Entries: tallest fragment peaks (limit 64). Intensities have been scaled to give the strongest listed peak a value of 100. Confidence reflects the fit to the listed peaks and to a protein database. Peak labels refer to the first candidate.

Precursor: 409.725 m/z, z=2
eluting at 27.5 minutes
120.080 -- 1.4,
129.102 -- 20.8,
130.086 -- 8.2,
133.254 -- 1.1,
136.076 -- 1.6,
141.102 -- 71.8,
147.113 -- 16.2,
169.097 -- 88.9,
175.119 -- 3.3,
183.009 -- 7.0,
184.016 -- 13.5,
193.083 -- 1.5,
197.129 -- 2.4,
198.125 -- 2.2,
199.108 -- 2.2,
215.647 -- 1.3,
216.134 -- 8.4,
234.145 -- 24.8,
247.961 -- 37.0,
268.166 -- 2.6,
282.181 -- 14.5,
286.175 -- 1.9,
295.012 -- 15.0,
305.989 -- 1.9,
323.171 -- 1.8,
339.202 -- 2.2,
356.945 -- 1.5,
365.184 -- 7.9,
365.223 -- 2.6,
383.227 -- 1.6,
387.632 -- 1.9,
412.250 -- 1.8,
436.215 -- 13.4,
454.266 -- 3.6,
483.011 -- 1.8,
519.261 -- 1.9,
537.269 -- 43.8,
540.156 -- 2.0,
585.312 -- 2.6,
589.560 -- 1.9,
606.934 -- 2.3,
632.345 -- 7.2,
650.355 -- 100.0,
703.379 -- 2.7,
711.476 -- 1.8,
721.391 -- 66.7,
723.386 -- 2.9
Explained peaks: 147.113 = y1 +K; 234.145 = y2 +S; 365.184 = y3 +M; 537.269 = y5 +TA; 650.355 = y6 +L; 721.391 = y7 +A; 169.097 = b2 +PA; 282.181 = b3 +L; 383.227 = b4 +T; 454.266 = b5 +A; 585.312 = b6 +M; 129.102 = y1-H2O; 130.086 = y1-NH3; 216.134 = y2-H2O; 519.261 = y5-H2O; 632.345 = y6-H2O; 703.379 = y7-H2O; 141.102 = a2; 268.166 = int ALT-H2O; 286.175 = int ALT
Interpretation: PALTAMSK (0.99)
Modified residues: none | Calculated mass: 817.4368 Da | Source protein: Vacuolar protein sorting-associated protein 53 homolog (VPS53, Q5VIR6) | Position in protein: 615-622 | Neutral mass: 817.435 Da | Residues whose order the peaks leave open: none

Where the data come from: The sample analysed here came from Homo sapiens. Fragmentation was done with HCD.